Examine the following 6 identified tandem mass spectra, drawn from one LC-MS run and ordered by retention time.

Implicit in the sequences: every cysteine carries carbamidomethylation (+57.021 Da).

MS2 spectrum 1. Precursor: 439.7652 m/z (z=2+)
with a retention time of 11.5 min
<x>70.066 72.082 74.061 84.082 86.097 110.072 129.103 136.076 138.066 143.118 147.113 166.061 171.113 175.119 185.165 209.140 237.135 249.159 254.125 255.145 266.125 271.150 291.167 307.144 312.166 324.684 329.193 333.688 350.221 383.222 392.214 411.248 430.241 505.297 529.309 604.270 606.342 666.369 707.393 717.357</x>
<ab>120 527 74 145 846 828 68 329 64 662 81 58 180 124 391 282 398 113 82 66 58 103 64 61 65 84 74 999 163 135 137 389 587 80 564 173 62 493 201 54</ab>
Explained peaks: 175.119: y1, 329.193: y3, 430.241: y4, 529.309: y5, 666.369: y6, 333.688: y6²⁺, 383.222: y7²⁺, 350.221: b3, 255.145: y2-NH3, 312.166: y3-NH3, 324.684: y6-H2O²⁺, 185.165: a2, 209.140: VH-CO internal, 237.135: VH internal, 70.066: Imm-P, 72.082: Imm-V, 74.061: Imm-T, 86.097: Imm-L/I, 110.072: Imm-H
Best match: IVHVTGPR
ID confidence: secure

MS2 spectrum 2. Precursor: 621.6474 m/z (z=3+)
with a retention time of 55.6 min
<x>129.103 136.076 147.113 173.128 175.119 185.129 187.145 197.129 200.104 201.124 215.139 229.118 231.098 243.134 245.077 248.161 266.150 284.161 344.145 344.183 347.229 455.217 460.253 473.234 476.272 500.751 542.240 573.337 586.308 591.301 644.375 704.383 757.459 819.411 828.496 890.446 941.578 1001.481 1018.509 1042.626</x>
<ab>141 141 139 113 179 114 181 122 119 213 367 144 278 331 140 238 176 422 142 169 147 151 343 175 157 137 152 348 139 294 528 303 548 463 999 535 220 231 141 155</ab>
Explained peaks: 147.113: y1, 248.161: y2, 347.229: y3, 476.272: y4, 591.301: y5, 704.383: y6, 819.411: y7, 890.446: y8, 1018.509: y9, 243.134: b2, 344.183: b3, 586.308: b5, 129.103: y1-H2O, 1001.481: y9-NH3, 500.751: y9-H2O²⁺, 455.217: b4-H2O, 215.139: a2, 344.145: DLD internal
Best match: LETELSTAQADLDEVTK
ID confidence: secure

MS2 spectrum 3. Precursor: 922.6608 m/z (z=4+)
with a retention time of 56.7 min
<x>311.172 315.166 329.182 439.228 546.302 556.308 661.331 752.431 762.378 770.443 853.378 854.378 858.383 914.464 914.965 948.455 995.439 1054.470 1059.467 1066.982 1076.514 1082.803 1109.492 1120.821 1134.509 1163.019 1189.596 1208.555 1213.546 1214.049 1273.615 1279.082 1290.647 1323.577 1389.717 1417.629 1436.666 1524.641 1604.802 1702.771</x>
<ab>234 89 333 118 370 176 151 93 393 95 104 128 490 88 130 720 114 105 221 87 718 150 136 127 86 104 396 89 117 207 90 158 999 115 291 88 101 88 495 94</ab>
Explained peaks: 858.383: y6, 995.439: y7, 1109.492: y8, 1208.555: y9, 1323.577: y10, 1436.666: y11, 1702.771: y13, 1134.509: y18²⁺, 1163.019: y19²⁺, 1213.546: y20²⁺, 1279.082: y21²⁺, 1082.803: y27³⁺, 329.182: b3, 311.172: b3-H2O, 1214.049: y20²⁺ iso1
Best match: ISQLAEDENMMTGHDEALHEIDVNHPYYMER
ID confidence: probable
Probable second peptide in the scan: LQSQVTLQWTDGNTVR (2+, m/z 923.48): 546.302: y5, 556.308: b5, 661.331: y6, 762.378: y7, 770.443: b7, 948.455: y8, 1076.514: y9, 1189.596: y10, 1290.647: y11, 1389.717: y12, 1604.802: y14

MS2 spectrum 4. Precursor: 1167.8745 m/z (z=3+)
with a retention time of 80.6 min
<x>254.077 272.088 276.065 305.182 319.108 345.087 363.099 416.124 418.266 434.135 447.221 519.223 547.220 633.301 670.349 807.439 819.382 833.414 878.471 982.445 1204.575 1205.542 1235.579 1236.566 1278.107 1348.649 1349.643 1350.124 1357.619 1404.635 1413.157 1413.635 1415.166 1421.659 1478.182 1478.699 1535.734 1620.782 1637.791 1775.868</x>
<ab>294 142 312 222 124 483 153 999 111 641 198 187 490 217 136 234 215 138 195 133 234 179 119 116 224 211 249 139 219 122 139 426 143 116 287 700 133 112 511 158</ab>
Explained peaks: 305.182: y3, 418.266: y4, 807.439: y7, 878.471: y8, 1637.791: y15, 1357.619: y24²⁺, 1421.659: y25²⁺, 1478.182: y26²⁺, 276.065: b2, 363.099: b3, 434.135: b4, 547.220: b5, 1620.782: y15-NH3, 1413.157: y25-NH3²⁺, 345.087: b3-H2O, 416.124: b4-H2O, 519.223: a5, 319.108: CSA internal, 447.221: GELF internal
Best match: DCSAILQCFGGELFEHPSCQSSLAFNQLTGK
ID confidence: probable

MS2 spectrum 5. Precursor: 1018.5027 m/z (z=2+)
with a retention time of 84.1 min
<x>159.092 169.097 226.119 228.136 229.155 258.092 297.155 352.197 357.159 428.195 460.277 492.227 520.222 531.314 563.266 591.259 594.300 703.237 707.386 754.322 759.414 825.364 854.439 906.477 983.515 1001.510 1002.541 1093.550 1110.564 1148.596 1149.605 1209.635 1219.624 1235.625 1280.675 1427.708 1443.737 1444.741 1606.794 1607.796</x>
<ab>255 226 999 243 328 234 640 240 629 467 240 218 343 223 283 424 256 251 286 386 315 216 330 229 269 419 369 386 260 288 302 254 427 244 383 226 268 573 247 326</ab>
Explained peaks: 759.414: y6, 906.477: y7, 1235.625: y10, 1607.796: y14, 1001.510: b9, 159.092: Imm-W
Best match: IEWESGVLSEFPSEWLK
ID confidence: probable

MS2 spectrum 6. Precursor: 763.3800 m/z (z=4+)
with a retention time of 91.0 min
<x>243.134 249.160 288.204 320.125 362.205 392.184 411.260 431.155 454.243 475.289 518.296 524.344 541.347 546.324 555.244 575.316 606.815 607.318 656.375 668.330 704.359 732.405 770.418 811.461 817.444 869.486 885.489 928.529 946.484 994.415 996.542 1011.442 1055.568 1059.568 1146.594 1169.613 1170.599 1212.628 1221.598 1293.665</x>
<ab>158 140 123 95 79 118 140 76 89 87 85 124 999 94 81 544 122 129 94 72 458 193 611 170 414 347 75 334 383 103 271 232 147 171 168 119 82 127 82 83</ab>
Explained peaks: 541.347: y5, 656.375: y6, 770.418: y7, 869.486: y8, 1055.568: y9, 1169.613: y10, 392.184: b3, 555.244: b4, 668.330: b5, 1011.442: b8, 994.415: b8-NH3, 249.160: a2, 320.125: FGD internal
Best match: LYDYLNDNPLIEFGDVNWVNDPAVVR
ID confidence: probable
Probable second peptide in the scan: IPTVISAEGQFSLELEGTELR (3+, m/z 763.74): 288.204: y2, 411.260: b4, 518.296: y4, 524.344: b5, 575.316: y5, 704.359: y6, 811.461: b8, 817.444: y7, 946.484: y8, 996.542: b10, 1059.568: y9, 1293.665: y11

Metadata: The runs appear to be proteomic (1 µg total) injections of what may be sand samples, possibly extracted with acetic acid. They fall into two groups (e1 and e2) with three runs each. Cleavage enzyme: trypsin. Ions fragmented via HCD.